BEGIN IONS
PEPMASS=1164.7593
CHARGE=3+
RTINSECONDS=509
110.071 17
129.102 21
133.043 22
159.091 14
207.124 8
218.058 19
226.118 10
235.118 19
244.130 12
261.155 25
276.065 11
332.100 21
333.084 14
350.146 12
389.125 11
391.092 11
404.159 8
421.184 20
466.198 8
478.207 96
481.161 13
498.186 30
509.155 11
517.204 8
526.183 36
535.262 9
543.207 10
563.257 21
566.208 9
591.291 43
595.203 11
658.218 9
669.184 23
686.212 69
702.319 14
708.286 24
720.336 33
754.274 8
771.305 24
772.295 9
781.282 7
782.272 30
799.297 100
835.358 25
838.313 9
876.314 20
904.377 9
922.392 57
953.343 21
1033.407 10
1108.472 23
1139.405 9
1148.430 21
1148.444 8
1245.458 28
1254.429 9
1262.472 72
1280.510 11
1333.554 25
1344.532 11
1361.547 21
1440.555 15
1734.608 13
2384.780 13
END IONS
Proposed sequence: C(cam)GNGHC(cam)IPHDNVC(cam)DDADDC(cam)GDWSDELGC(cam)NK
Estimated probability: 0.99
Molecular formula: C135H198N44O56S5; Precursor error: -1.2 ppm; Intensity explained: 88%; Bond coverage: 21 of 29; Precursor neutral mass: 3491.256 Da; Residues whose order the peaks leave open: C1-G2, P8-H9, C13-D15, A16-D18, G20-D21, N29-K30
Ion assignments: y2 = 261.155; y3 = 421.184; y4 = 478.207; y5 = 591.291; y6 = 720.336; y7 = 835.358; y8 = 922.392; y9 = 1108.472; y11 = 1280.510; y12 = 1440.555; b2 = 218.058; b3 = 332.100; b4 = 389.125; b5 = 526.183; b6 = 686.212; b7 = 799.297; b9 = 1033.407; b9++ = 517.204; b10 = 1148.430; b11 = 1262.472; b12 = 1361.547; b15++ = 876.314; b21 = 2384.780; y1-H2O = 129.102; y2-NH3 = 244.130; y3-NH3 = 404.159; y6-H2O = 702.319; y8-H2O = 904.377; b5-NH3 = 509.155; b6-NH3 = 669.184; b7-H2O = 781.282; b7-NH3 = 782.272; b10-NH3++ = 566.208; b11-NH3 = 1245.458; b12-NH3 = 1344.532; b15-NH3 = 1734.608; a1 = 133.043; a5 = 498.186; a6 = 658.218; a7 = 771.305; a12 = 1333.554; int(PH-CO) = 207.124; int(PH) = 235.118; int(C(cam)D) = 276.065; int(DC(cam)G) = 333.084; int(PHD) = 350.146; int(C(cam)DD) = 391.092; int(PHDNV) = 563.257; immonium H = 110.071; immonium W = 159.091

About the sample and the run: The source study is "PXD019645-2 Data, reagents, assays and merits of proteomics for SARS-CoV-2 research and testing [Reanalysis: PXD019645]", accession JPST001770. Peptides were generated by digestion with trypsin. Measured on Orbitrap Fusion Lumos.